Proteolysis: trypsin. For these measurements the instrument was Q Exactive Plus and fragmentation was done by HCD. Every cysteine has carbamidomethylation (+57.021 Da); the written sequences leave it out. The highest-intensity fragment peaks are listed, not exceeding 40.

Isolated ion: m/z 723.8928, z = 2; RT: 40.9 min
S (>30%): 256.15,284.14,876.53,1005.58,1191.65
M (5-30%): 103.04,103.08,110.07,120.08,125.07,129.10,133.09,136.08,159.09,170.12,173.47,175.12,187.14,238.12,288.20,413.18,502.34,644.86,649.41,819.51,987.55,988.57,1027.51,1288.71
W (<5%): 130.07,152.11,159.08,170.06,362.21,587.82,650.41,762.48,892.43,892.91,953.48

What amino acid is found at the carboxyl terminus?
Arginine (R).

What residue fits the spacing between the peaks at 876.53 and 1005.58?
Difference 129.05, in line with glutamate (E) (residue mass 129.04).

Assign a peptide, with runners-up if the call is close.
* GTPWEGGLFK(hib)LR (confidence 0.90)

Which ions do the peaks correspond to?
120.08 -> immonium F, 159.08 -> b2, 159.09 -> immonium W, 175.12 -> y1, 238.12 -> b3-H2O, 256.15 -> internal PW-CO, 284.14 -> internal PW, 288.20 -> y2, 362.21 -> internal FK(hib), 413.18 -> internal PWE, 502.34 -> y3, 587.82 -> y9-NH3++, 644.86 -> y10++, 649.41 -> y4, 819.51 -> y6, 876.53 -> y7, 1005.58 -> y8, 1191.65 -> y9, 1288.71 -> y10

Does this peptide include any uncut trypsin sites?
No missed cleavages.